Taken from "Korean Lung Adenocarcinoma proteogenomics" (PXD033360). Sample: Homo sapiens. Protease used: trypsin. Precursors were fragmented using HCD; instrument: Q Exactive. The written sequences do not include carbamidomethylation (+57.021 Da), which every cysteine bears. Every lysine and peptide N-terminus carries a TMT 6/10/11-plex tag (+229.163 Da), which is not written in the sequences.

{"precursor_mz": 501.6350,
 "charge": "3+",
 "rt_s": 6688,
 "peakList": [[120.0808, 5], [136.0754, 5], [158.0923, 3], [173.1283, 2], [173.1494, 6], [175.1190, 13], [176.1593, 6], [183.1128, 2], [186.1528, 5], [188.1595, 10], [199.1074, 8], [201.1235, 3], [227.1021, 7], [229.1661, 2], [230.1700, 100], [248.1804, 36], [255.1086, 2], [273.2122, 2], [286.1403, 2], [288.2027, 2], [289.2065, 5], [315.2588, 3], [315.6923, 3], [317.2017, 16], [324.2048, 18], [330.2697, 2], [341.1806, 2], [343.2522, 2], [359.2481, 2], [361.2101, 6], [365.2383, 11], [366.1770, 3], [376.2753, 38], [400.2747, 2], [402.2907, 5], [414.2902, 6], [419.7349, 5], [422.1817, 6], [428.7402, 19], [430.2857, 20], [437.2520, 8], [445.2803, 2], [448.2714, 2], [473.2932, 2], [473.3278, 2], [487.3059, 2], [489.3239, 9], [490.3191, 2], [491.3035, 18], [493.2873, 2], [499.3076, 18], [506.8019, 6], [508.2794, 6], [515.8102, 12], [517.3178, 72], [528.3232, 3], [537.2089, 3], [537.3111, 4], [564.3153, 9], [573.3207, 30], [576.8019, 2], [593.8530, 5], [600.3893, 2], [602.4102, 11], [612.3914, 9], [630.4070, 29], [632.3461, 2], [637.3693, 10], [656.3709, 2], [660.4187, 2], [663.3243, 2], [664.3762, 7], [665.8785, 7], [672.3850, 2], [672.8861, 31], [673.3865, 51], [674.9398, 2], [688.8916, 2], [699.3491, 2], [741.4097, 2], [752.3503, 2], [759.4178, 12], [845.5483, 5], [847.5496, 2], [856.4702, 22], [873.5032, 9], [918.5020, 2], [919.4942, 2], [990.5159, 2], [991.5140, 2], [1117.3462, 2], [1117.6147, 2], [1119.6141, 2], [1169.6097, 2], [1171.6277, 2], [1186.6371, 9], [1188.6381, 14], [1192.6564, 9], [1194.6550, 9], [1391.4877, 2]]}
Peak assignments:
- tag ion, 230.1700
- a1+, 289.2065
- y3-NH3++, 315.6923
- b1+, 317.2017
- y3++, 324.2048
- y1-NH3+, 359.2481
- y1+, 376.2753
- a2+, 402.2907
- y5-NH3++, 428.7402
- b2+, 430.2857
- y5++, 437.2520
- y2-H2O+, 473.2932
- a3+, 489.3239
- y2+, 491.3035
- b3-H2O+, 499.3076
- b7++, 506.8019
- b3+, 517.3178
- y7++, 537.3111
- b8++, 564.3153
- y8++, 593.8530
- a4+, 602.4102
- b4-H2O+, 612.3914
- b4+, 630.4070
- y4-NH3+, 759.4178
- y5-NH3+, 856.4702
- y5+, 873.5032
Top candidate: SLSLPERDK - 0.99
Modifications: only the fixed ones
Theoretical neutral mass: 1501.8870 Da
Error: -2.5 ppm
Share of listed intensity explained: 52%
Bond coverage: 7 of 8
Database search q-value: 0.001
Source protein: Utrophin (UTRN, P46939)
Taxon: Homo sapiens
Measured neutral mass: 1501.883 Da
Order taken from the database: P5-E6